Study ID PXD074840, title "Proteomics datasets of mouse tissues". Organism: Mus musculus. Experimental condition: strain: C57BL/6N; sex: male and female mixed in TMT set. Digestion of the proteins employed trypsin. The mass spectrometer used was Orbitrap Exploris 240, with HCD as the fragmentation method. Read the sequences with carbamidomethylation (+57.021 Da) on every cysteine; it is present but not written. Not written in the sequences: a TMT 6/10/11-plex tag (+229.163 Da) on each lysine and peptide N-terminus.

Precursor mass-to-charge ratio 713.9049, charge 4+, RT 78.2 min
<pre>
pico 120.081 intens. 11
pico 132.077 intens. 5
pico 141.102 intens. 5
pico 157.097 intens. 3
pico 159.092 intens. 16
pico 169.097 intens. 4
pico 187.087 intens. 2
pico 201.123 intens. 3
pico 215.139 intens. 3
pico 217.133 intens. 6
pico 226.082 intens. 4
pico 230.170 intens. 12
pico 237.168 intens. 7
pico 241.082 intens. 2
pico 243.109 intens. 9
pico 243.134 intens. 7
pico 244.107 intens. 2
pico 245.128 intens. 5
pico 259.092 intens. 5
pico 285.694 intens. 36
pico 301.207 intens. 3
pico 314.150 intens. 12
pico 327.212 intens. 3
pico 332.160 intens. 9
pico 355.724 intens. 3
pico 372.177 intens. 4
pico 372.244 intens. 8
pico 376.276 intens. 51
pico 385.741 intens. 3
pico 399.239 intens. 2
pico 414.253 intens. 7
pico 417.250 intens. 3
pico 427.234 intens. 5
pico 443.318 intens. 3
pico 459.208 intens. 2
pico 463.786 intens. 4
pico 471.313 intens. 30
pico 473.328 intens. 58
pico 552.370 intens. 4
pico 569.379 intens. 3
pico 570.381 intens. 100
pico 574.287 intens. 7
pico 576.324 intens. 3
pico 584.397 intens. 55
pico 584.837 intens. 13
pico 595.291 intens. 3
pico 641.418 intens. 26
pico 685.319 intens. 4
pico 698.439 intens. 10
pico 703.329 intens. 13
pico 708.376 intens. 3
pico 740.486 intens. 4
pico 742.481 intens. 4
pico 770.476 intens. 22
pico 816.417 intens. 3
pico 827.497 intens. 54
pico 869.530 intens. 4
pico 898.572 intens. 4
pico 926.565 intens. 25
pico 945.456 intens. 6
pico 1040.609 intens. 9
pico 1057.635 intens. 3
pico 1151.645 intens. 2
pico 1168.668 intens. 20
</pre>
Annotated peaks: 120.08: imm. F, 141.10: internal AP-CO, 157.10: internal GV, 159.09: imm. W, 169.10: internal AP, 201.12: internal SI, 215.14: internal IE-CO, 217.13: internal PF-CO, 230.17: tag ion, 237.17: y2^2+, 241.08: internal EE-H2O, 243.11: internal NQ, 243.13: internal IE, 244.11: internal WG, 245.13: internal PF, 259.09: internal EE, 285.69: y3^2+, 301.21: b1, 314.15: internal PFS-H2O, 332.16: internal PFS, 372.18: internal IEE, 372.24: b2, 376.28: y1, 399.24: internal VLW, 443.32: a3, 459.21: internal SIEE, 471.31: b3, 473.33: y2, 552.37: y3-H2O, 570.38: y3, 574.29: internal PFSIE, 584.40: b4, 641.42: y4, 703.33: internal PFSIEE, 740.49: y5, 742.48: a5, 770.48: b5, 827.50: b6, 869.53: y6, 898.57: a7, 926.57: b7, 1040.61: b8, 1151.65: b9-NH3, 1168.67: b9
Sequence: AAVLWGVNQPFSIEEIEVAPPK
Confidence: 99%
Next best: nothing close
PTMs: only the fixed ones
Theoretical neutral mass: 2851.5890 Da
Mass error: +0.5 ppm
Explained intensity: 88%
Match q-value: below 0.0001
Taxon: Mus musculus
Observed mass: 2851.590 Da